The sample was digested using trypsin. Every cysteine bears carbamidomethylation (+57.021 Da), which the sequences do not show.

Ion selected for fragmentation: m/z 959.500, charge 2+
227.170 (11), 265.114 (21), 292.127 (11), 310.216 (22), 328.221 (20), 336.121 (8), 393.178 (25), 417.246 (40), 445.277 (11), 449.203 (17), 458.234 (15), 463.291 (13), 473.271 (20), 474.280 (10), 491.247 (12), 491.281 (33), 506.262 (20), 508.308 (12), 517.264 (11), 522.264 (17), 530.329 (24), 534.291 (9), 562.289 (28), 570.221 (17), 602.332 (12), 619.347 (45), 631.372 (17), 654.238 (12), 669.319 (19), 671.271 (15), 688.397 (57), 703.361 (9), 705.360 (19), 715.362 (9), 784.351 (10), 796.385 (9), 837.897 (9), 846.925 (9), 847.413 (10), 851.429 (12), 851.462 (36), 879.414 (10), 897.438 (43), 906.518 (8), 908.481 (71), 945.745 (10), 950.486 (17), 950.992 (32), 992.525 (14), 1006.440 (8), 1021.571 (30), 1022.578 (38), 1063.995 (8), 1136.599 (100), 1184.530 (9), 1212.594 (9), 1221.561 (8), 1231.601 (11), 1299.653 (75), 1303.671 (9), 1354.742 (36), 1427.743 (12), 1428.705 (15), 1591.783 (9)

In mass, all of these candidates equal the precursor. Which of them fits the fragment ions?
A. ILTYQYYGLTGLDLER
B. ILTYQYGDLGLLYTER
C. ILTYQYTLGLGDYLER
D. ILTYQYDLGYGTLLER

Candidate D. b and y ions matched in the spectrum: 7 for A, 7 for B, 7 for C and 14 for D.

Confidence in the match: confident, 99%
Fragment assignments: 1136.599 (y10), 1299.653 (y11), 908.481 (y8), 688.397 (y6), 619.347 (b5), 897.438 (b7), 417.246 (y3), 1022.578 (y9 isotope), 851.462 (y7), 491.281 (b4), 950.992 (precursor-NH3²⁺), 1021.571 (y9), 393.178 (TYQ internal), 530.329 (y4), 310.216 (b3-H2O), 328.221 (b3), 506.262 (LTYQ internal), 473.271 (b4-H2O), 705.360 (y12-H2O²⁺), 950.486 (precursor-H2O²⁺), 570.221 (YQYD internal), 631.372 (y5), 449.203 (YDLG internal), 992.525 (b8-H2O), 463.291 (a4), 1427.743 (y12), 292.127 (YQ internal), 879.414 (b7-H2O), 837.897 (y14-NH3²⁺), 1212.594 (b10-H2O)